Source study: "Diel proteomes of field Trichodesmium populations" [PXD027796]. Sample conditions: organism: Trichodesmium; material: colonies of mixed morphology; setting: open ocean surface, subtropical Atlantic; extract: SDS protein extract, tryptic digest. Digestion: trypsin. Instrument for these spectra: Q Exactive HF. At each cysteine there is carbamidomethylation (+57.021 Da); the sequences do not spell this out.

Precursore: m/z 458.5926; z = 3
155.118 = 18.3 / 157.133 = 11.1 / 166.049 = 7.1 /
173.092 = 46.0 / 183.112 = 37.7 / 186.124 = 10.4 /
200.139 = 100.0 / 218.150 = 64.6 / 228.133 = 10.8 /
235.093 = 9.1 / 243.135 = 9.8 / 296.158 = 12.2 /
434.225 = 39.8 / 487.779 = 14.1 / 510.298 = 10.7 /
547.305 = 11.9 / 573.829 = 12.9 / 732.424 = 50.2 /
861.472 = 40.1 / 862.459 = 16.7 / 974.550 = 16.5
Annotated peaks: 218.150: y2 +AK, 434.225: y4 +SE, 547.305: y5 +I, 732.424: y7 +GK, 861.472: y8 +E, 974.550: y9 +L, 487.779: y9^2, 573.829: y11^2 +TA, 228.133: b2 +NL, 200.139: a2, 173.092: int(TA), 186.124: int(GK), 243.135: int(LE)
Peptide call: NLTALEGKISEAK
Conf.: 99%
Chemical formula: C59H104N16O21 | Precursor mass error: -0.2 ppm | Intensity explained: 78% | Cleavages seen: 7 of 12 | Observed mass: 1372.756 Da